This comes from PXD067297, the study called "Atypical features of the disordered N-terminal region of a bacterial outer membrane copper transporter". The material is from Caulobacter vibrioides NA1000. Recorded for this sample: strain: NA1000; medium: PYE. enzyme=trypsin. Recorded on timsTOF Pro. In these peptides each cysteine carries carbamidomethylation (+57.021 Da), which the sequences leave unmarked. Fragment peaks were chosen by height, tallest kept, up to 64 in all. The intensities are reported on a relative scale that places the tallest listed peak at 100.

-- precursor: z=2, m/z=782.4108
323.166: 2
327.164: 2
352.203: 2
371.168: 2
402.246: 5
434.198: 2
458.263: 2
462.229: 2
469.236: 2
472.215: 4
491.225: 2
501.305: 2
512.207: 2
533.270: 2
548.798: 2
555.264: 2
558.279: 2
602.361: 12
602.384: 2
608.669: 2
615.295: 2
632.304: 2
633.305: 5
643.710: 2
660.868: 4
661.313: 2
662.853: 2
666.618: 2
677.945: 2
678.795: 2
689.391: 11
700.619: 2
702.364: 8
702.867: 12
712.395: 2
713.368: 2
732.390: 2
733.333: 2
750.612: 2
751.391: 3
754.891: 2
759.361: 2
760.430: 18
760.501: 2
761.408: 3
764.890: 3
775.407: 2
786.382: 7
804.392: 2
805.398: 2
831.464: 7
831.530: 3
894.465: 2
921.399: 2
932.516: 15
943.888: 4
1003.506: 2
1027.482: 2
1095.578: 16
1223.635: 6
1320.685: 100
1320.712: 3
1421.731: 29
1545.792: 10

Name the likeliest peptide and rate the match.
AATPGAYTAASTVNLR
ID confidence: very strong, 99%

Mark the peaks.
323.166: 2 b4-H2O
327.164: 2 int. ATPG
352.203: 2 n/a
371.168: 2 n/a
402.246: 5 y3
434.198: 2 n/a
458.263: 2 n/a
462.229: 2 n/a
469.236: 2 b6
472.215: 4 n/a
491.225: 2 n/a
501.305: 2 n/a
512.207: 2 n/a
533.270: 2 n/a
548.798: 2 n/a
555.264: 2 n/a
558.279: 2 n/a
602.361: 12 y5
602.384: 2 n/a
608.669: 2 n/a
615.295: 2 n/a
632.304: 2 b7
633.305: 5 n/a
643.710: 2 n/a
660.868: 4 n/a
661.313: 2 n/a
662.853: 2 n/a
666.618: 2 n/a
677.945: 2 n/a
678.795: 2 n/a
689.391: 11 y6
700.619: 2 n/a
702.364: 8 y14-H2O 2+
702.867: 12 y14-NH3 2+
712.395: 2 n/a
713.368: 2 n/a
732.390: 2 n/a
733.333: 2 n/a
750.612: 2 n/a
751.391: 3 n/a
754.891: 2 n/a
759.361: 2 n/a
760.430: 18 y7
760.501: 2 n/a
761.408: 3 n/a
764.890: 3 n/a
775.407: 2 n/a
786.382: 7 b9-H2O
804.392: 2 b9
805.398: 2 b9 M+1
831.464: 7 y8
831.530: 3 n/a
894.465: 2 n/a
921.399: 2 n/a
932.516: 15 y9
943.888: 4 n/a
1003.506: 2 n/a
1027.482: 2 n/a
1095.578: 16 y10
1223.635: 6 y12
1320.685: 100 y13
1320.712: 3 n/a
1421.731: 29 y14
1545.792: 10 n/a

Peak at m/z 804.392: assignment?
The ion at m/z 804.392 is b9, corresponding to the first 9 residues (AATPGAYTA), charge 1+.

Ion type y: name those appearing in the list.
y3, y5, y6, y7, y8, y9, y10, y12, y13 and y14.

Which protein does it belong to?
17 kDa surface antigen (CCNA_00359, A0A0H3C5P3), residues 158 to 173.

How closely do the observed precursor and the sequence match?
The expected m/z is 782.4099, making the error +1.1 ppm.